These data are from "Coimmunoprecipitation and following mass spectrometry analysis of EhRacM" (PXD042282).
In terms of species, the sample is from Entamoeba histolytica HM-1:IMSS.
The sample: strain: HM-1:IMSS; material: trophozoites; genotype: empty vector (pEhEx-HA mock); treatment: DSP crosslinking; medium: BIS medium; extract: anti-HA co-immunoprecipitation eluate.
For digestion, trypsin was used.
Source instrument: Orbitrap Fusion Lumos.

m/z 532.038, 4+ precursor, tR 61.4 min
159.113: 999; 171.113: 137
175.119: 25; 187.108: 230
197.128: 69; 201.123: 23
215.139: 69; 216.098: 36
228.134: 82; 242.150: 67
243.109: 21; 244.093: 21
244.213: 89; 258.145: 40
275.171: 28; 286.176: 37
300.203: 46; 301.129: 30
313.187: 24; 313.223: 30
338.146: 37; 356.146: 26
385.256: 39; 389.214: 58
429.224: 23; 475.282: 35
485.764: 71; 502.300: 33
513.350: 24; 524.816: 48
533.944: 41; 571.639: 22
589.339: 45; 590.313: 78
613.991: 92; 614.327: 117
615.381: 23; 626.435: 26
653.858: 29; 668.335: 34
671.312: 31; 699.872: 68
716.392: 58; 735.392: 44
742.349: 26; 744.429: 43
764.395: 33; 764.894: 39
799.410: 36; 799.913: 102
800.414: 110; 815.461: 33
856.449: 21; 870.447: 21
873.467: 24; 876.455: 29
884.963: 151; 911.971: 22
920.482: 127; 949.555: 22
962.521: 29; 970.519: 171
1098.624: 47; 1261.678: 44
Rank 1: SVVAGLAEHYKPEELLNQK [very strong]
Theoretical neutral mass: 2124.1215 Da | Backbone bonds with an ion: 16 of 18 | Precursor neutral mass: 2124.123 Da
Identified fragments: 275.171 is y2+ +QK, 389.214 is y3+ +N, 502.300 is y4+ +L, 615.381 is y5+ +L, 744.429 is y6+ +E, 873.467 is y7+ +E, 970.519 is y8+ +P, 485.764 is y8++, 1098.624 is y9+ +K, 1261.678 is y10+ +Y, 699.872 is y11++ +H, 764.395 is y12++ +E, 799.913 is y13++ +A, 856.449 is y14++ +L, 884.963 is y15++ +G, 590.313 is y15+++, 920.482 is y16++ +A, 613.991 is y16+++, 187.108 is b2+ +SV, 286.176 is b3+ +V, 258.145 is y2-NH3+, 876.455 is y15-NH3++, 911.971 is y16-NH3++, 159.113 is a2+, 171.113 is int VA, 228.134 is int LN, 242.150 is int AGL, 243.109 is int NQ, 301.129 is int HY, 313.187 is int AGLA, 338.146 is int AEH, 356.146 is int PEE, 429.224 is int HYK, 614.327 is y16+++ isotope, 764.894 is y12++ isotope, 800.414 is y13++ isotope